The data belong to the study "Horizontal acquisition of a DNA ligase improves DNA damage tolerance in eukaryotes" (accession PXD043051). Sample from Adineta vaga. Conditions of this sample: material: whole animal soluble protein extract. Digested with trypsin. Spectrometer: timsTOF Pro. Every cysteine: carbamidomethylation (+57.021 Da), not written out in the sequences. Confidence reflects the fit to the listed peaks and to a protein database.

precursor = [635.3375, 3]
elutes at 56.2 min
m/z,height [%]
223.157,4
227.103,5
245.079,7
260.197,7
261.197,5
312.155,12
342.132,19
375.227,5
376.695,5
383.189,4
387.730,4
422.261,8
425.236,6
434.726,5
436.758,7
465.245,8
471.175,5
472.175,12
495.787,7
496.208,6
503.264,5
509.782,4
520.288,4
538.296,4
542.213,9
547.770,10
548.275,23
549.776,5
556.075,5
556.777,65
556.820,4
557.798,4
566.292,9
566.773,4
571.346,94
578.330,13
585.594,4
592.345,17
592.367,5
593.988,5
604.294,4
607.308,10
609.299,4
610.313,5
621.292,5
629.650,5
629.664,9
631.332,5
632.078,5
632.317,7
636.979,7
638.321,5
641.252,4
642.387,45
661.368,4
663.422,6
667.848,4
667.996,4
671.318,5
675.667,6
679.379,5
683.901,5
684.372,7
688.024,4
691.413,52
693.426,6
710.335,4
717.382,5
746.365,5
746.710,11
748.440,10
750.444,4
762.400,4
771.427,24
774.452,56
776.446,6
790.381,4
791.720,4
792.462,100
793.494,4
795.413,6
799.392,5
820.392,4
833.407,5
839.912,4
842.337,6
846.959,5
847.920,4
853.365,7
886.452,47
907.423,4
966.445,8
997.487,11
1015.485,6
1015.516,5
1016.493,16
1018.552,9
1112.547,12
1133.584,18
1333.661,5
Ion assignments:
260.197 y2 +IK
375.227 y3 +D
571.346 y5 +PV
642.387 y6 +A
771.427 y7 +E
886.452 y8 +D
1015.485 y9 +E
1112.547 y10 +P
556.777 y10^2
607.308 y11^2 +T
592.345 b5
691.413 b6 +V
792.462 b7 +T
1018.552 b9 +PE
509.782 b9^2
1133.584 b10 +D
1333.661 b12 +EA
434.726 y8-H2O^2
997.487 y9-H2O
547.770 y10-H2O^2
774.452 b7-H2O
387.730 b7-H2O^2
663.422 a6
629.664 prec-NH3^3
227.103 int PE
312.155 int PVD
342.132 int PED
425.236 int PVDI
465.245 int IHDV
471.175 int PEDE
542.213 int PEDEA
Putative peptide: LIIHDVTPEDEAPVDIK
Estimated probability: 99%
Close rivals: n/a
Mods: none | Formula: C85H138N20O29 | Monoisotopic mass: 1902.9939 Da | Error: -1.7 ppm | Share of listed intensity explained: 63% | Cleavages seen: 10 of 16 | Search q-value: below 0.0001 | Stretches of unproven order: L1-D5, P13-V14, I16-K17